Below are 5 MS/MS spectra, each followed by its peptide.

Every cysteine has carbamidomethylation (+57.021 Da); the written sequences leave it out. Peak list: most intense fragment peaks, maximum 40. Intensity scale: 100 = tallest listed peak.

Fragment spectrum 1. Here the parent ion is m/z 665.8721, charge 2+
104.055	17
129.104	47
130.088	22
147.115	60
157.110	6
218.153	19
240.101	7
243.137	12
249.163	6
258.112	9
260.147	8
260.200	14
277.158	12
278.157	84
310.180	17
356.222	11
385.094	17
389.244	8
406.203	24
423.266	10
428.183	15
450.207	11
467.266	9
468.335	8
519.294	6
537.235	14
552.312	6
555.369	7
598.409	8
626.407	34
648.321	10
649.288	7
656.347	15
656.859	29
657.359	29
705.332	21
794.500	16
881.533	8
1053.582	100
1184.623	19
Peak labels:
imm(M) 104.06
y1-H2O 129.10
y1-NH3 130.09
y1 147.12
y2-H2O 260.15
y2 278.16
b8-NH3(2+) 389.24
int. PASGD 428.18
y4 450.21
b4 468.34
y5 537.24
b5 555.37
a6 598.41
b6 626.41
precursor-H2O(2+) 656.86
precursor-NH3(2+) 657.36
y7 705.33
b8 794.50
b9 881.53
b11 1053.58
b12 1184.62
Putative peptide: RVVISAPASGDMK
Chance of being right: 99%

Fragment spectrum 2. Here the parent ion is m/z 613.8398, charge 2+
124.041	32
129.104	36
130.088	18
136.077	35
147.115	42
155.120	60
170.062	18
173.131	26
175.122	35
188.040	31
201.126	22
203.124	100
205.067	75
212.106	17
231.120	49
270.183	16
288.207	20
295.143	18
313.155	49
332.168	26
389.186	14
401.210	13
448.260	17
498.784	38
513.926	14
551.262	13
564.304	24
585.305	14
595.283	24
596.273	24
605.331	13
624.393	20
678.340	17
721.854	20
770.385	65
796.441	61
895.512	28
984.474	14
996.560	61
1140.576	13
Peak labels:
y1-H2O 129.10
y1-NH3 130.09
y1 147.12
a2 203.12
b2 231.12
b3 332.17
y8(2+) 448.26
y9(2+) 498.78
y10(2+) 564.30
precursor-NH3(2+) 605.33
y5 624.39
y7 796.44
y8 895.51
y9 996.56
Putative peptide: VMTVGDHQLVK
Chance of being right: 99%

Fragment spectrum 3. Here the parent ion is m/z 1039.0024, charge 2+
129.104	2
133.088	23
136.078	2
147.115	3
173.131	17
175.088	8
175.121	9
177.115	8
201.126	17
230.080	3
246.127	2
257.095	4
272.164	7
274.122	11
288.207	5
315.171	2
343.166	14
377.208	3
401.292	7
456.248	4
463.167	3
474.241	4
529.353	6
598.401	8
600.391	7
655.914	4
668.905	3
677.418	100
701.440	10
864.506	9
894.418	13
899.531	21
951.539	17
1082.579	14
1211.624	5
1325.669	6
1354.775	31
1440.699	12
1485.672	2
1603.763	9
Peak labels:
imm(Y) 136.08
a2 173.13
y1 175.12
b2 201.13
int. DN 230.08
int. AW(ox)-CO 246.13
b3 272.16
int. AW(ox) 274.12
y2 288.21
y3 401.29
b4 474.24
y4 529.35
y5 600.39
y6 701.44
y7 864.51
y14-H2O(2+) 894.42
y8 951.54
y9 1082.58
y10 1211.62
y11 1325.67
y12 1440.70
y13 1603.76
Putative peptide: TVAW(ox)YDNEMSYTAQLIR
Chance of being right: 99%

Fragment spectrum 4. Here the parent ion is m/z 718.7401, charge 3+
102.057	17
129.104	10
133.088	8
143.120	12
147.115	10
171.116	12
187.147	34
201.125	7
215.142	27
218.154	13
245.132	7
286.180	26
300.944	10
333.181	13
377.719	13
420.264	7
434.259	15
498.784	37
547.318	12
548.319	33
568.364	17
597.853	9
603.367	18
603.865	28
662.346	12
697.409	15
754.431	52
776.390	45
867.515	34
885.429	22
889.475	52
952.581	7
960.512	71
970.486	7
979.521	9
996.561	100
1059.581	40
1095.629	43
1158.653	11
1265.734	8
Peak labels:
imm(E) 102.06
y1-H2O 129.10
int. AV-CO 143.12
y1 147.12
int. AV 171.12
int. LT-CO 187.15
y2-NH3 201.13
int. LT 215.14
y2 218.15
y3 333.18
b7(2+) 377.72
b8(2+) 434.26
b9(2+) 498.78
y5 547.32
b10(2+) 548.32
b5 568.36
b11(2+) 597.85
y6 662.35
b6 697.41
b7 754.43
y7 776.39
b8 867.52
y8 889.48
y9 960.51
b9 996.56
y10 1059.58
b10 1095.63
y11 1158.65
b12 1265.73
Putative peptide: RIQAVEGIEVVAINDLTDAK
Chance of being right: 99%

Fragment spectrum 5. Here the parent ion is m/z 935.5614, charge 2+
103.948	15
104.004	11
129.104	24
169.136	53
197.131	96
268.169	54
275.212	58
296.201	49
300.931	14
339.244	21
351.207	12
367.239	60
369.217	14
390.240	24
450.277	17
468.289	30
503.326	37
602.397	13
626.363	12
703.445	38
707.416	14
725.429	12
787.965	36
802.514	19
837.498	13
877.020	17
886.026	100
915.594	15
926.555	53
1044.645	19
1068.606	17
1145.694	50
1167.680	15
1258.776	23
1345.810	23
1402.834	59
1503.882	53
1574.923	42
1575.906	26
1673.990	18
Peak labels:
y1-H2O 129.10
a2 169.14
b2 197.13
int. PVA 268.17
y2 275.21
b3 296.20
a4 339.24
b4 367.24
int. PVAT 369.22
y3 390.24
b5-H2O 450.28
b5 468.29
y4 503.33
y5 602.40
y6 703.45
b8-H2O 707.42
b8 725.43
y15(2+) 787.97
y7 802.51
y16(2+) 837.50
y17-H2O(2+) 877.02
y17(2+) 886.03
y8 915.59
precursor-H2O(2+) 926.56
y9 1044.65
b11 1068.61
y10 1145.69
b12 1167.68
y11 1258.78
y12 1345.81
y13 1402.83
y14 1503.88
y15 1574.92
y16 1673.99
Putative peptide: VPVATGSLTELVTVLDKK
Chance of being right: 99%

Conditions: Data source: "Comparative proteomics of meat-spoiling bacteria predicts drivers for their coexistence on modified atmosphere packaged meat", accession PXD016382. Five meat-spoiling bacteria (Brochothrix thermosphacta and four lactic acid bacteria of the genera Carnobacterium and Leuconostoc) were grown in a meat simulation medium under constant aeration with air, 100% N2, 30% CO2/70% O2 or 30% CO2/70% N2. The study asks how oxygen and carbon dioxide reshape each species' proteome, using label-free quantitative proteomics of exponential-phase cells from triplicate cultures. The peptides come from proteins digested with trypsin. Instrument: Q Exactive HF-X (fragmentation by HCD).